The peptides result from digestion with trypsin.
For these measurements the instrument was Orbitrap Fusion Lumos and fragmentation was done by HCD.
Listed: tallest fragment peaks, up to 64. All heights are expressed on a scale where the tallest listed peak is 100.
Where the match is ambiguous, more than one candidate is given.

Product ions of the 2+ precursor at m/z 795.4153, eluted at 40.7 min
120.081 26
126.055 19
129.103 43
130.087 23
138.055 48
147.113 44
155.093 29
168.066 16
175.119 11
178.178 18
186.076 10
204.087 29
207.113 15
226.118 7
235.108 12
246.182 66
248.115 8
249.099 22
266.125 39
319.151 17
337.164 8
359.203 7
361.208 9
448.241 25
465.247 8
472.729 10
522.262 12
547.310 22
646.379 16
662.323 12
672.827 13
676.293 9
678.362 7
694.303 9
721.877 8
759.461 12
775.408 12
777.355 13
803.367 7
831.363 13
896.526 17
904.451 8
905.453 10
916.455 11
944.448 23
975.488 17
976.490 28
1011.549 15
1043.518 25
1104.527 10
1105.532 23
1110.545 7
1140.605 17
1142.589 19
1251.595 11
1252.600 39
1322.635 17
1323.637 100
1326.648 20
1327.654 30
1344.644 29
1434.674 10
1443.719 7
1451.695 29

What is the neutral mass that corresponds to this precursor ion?
Take the m/z, subtract 1.00728, multiply what remains by 2, and you get 1588.816 Da.

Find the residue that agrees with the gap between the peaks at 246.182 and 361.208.
Delta = 115.026; match: aspartate (D) (residue mass 115.027).

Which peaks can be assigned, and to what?
147.113,y1
246.182,y2
361.208,y3
448.241,y4
547.310,y5
646.379,y6
759.461,y7
896.526,y8
1011.549,y9
678.362,y12^2
721.877,y13^2
235.108,b2
694.303,b6
831.363,b7
944.448,b8
472.729,b8^2
1043.518,b9
522.262,b9^2
1142.589,b10
1344.644,b12
672.827,b12^2
1443.719,b13
129.103,y1-H2O
130.087,y1-NH3
676.293,b6-H2O
207.113,a2
803.367,a7
916.455,a8
465.247,int DHLV
120.081,F immonium

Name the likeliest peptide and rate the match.
1. FSTDKDHLVVSDVK (99%)
Probable co-eluting peptide: HQAFEAELSANQSR, 2+, precursor 794.38. Ions: y1 175.119, b2 266.125, b3 337.164, y6 662.323, y7 775.408, y8 904.451, y9 975.488, y10 1104.527, y11 1251.595, y12 1322.635